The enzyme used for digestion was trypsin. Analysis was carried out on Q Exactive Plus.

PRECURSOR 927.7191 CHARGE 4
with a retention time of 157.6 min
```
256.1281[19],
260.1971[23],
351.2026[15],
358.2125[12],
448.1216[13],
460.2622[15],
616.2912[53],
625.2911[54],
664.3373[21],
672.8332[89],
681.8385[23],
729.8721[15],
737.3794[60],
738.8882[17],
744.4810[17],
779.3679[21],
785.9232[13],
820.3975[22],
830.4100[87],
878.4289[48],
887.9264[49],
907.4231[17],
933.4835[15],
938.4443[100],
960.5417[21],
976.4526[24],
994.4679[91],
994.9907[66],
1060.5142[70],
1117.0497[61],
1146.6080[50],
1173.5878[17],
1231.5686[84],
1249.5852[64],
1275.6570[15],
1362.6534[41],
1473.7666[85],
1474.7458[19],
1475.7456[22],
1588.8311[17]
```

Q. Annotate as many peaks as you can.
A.
* 260.1971 = y2 +LK
* 744.4810 = y6
* 960.5417 = y8 +TD
* 1146.6080 = y10 +GE
* 1275.6570 = y11 +E
* 1473.7666 = y13 +PT
* 737.3794 = y13^2+
* 830.4100 = y15^2+ +GE
* 887.9264 = y16^2+ +D
* 938.4443 = y17^2+ +T
* 994.9907 = y18^2+ +L
* 1060.5142 = y19^2+ +M
* 1117.0497 = y20^2+ +I
* 1173.5878 = y21^2+ +L
* 820.3975 = b8
* 907.4231 = b9 +S
* 994.4679 = b10 +S
* 1249.5852 = b13 +PAS
* 625.2911 = b13^2+
* 1362.6534 = b14 +I
* 681.8385 = b14^2+
* 1475.7456 = b15 +L
* 1588.8311 = b16 +I
* 976.4526 = b10-H2O
* 1231.5686 = b13-H2O
* 616.2912 = b13-H2O^2+
* 672.8332 = b14-H2O^2+
* 729.8721 = b15-NH3^2+
* 785.9232 = b16-H2O^2+
* 256.1281 = internal-SPA
* 358.2125 = internal-LIM

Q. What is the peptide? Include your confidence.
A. AQGSHPELSSPASILIMLTDGEPTEGETDRSQILK
Confidence: 99%

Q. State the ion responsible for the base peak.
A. The signal at m/z 938.4443 is annotated y17^2+: the last 17 residues (TDGEPTEGETDRSQILK), charge 2+.

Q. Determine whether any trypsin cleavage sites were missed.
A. 1, on the C-terminal side of R30.